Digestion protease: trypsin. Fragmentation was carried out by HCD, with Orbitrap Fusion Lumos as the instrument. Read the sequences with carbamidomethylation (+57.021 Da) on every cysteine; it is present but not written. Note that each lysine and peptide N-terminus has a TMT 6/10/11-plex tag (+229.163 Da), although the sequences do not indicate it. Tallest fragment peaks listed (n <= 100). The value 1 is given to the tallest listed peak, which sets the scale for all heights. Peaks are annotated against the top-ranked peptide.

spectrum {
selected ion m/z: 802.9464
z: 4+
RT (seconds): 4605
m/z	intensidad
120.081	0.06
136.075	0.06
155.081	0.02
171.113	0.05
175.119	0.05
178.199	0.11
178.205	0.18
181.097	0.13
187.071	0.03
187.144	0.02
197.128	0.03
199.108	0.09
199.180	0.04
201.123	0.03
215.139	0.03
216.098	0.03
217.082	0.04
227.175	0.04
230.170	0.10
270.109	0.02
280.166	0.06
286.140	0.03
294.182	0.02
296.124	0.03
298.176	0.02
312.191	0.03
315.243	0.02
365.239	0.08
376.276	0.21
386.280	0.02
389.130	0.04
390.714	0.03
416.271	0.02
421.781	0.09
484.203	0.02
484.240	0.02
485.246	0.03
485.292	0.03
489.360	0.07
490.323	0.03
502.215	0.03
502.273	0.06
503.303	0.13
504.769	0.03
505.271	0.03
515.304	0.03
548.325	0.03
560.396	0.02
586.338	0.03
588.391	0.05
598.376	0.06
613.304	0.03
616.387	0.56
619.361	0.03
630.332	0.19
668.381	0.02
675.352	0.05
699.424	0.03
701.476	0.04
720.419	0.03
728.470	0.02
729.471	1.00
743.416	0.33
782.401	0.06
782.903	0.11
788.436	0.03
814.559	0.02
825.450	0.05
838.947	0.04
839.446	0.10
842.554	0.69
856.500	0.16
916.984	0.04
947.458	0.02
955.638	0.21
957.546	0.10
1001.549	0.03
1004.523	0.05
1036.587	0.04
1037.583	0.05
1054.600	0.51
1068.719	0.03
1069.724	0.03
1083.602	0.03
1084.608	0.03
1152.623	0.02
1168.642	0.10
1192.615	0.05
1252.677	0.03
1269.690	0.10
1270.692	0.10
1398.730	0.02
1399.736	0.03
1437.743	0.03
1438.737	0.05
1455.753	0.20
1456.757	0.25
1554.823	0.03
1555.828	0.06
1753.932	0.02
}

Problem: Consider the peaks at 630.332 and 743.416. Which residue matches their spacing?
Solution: The match is leucine or isoleucine (L/I): gap 113.084, residue mass 113.084.

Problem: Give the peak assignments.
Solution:
729.471 → b5
842.554 → b6
616.387 → b4
1054.600 → y9
743.416 → y6
1456.757 → y13 iso1
955.638 → b7
1455.753 → y13
630.332 → y5
856.500 → y7
503.303 → b3
181.097 → int. PT-H2O
1168.642 → y10
957.546 → y8
1270.692 → y11 iso1
1269.690 → y11
230.170 → intact tag
199.108 → int. PT
502.273 → y4
598.376 → b4-H2O
280.166 → int. PTV-H2O
1555.828 → y14 iso1
171.113 → int. PT-CO
1037.583 → y9-H2O iso1
175.119 → y1
588.391 → a4
1438.737 → y13-NH3
701.476 → a5
1036.587 → y9-H2O
199.180 → int. LI-CO
389.130 → int. TDGD
217.082 → int. TD
227.175 → int. LI
1554.823 → y14
1399.736 → y12 iso1
1069.724 → b8 iso1
485.246 → y4-NH3
1068.719 → b8
1437.743 → y13-H2O
613.304 → y5-NH3
312.191 → int. PTI
286.140 → int. VGE
215.139 → int. LT
216.098 → int. TN
197.128 → int. LT-H2O
485.292 → b3-H2O
187.071 → int. GE
201.123 → int. SL
484.240 → int. PTVGE
814.559 → a6
298.176 → int. PTV
187.144 → int. LT-CO
294.182 → int. PTI-H2O
270.109 → int. GDP
416.271 → b2
1398.730 → y12

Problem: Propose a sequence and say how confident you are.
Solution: SVSLIILLTDGDPTVGETNPTIIQNNVR - 99%

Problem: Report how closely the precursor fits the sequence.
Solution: The error is +0.4 ppm relative to the theoretical m/z of 802.9461.

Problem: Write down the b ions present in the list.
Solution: b2, b3, b4, b5, b6, b7 and b8.

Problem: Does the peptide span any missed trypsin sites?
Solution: Zero.

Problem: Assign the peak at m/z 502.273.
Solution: The m/z 502.273 peak is y4, meaning the last 4 residues (NNVR), charge 1+.